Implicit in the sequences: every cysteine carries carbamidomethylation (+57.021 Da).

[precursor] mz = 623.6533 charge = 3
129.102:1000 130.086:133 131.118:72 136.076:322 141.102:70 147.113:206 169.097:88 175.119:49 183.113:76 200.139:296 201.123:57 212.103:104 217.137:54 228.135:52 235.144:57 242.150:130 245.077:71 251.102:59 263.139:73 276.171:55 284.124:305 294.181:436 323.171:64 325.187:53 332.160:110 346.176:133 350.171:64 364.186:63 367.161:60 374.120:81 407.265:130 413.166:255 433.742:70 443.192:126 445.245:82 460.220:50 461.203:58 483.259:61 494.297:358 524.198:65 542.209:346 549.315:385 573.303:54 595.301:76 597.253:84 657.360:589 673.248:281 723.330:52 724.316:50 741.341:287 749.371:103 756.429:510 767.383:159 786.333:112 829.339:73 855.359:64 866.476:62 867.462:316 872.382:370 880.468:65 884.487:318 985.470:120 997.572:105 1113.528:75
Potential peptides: {"AKPADEEMLQVYSLFK": "99%"}
PTMs: none | Chemical formula: C85H133N19O26S | Calculated mass: 1867.9390 Da | Precursor error: -0.5 ppm | Cleavages seen: 11 of 15 | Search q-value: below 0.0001 | Source protein: Acyl-CoA-binding protein (LOC127365382, A0A8P4KDN7) | Species: Dicentrarchus labrax | Residues whose order the peaks leave open: A1-K2, P3-D5
Marked peaks:
* 147.113 = y1 +K
* 294.181 = y2 +F
* 407.265 = y3 +L
* 494.297 = y4 +S
* 657.360 = y5 +Y
* 756.429 = y6 +V
* 884.487 = y7 +Q
* 997.572 = y8 +L
* 200.139 = b2 +AK
* 483.259 = b5 +PAD
* 741.341 = b7 +EE
* 872.382 = b8 +M
* 985.470 = b9 +L
* 1113.528 = b10 +Q
* 129.102 = y1-H2O
* 130.086 = y1-NH3
* 276.171 = y2-H2O
* 866.476 = y7-H2O
* 867.462 = y7-NH3
* 433.742 = y7-H2O^2
* 183.113 = b2-NH3
* 723.330 = b7-H2O
* 724.316 = b7-NH3
* 855.359 = b8-NH3
* 141.102 = internal PA-CO
* 169.097 = internal PA
* 201.123 = internal SL
* 228.135 = internal QV
* 235.144 = internal VY-CO
* 242.150 = internal LQ
* 245.077 = internal DE
* 251.102 = internal YS
* 263.139 = internal VY
* 284.124 = internal PAD
* 332.160 = internal VYS-H2O
* 346.176 = internal YSL-H2O
* 350.171 = internal VYS
* 364.186 = internal YSL
* 374.120 = internal DEE
* 413.166 = internal PADE
* 542.209 = internal PADEE
* 673.248 = internal PADEEM
* 136.076 = imm Y

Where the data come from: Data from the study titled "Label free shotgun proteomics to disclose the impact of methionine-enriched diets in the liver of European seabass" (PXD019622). The biological source of the sample is Dicentrarchus labrax. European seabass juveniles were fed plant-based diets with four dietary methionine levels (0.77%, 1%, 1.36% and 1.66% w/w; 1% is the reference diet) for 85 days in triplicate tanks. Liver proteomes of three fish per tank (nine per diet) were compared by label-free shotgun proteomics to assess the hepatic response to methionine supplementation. Recorded for this sample: material: liver; time: 85 days of feeding. For digestion, trypsin was used. Run on Q Exactive.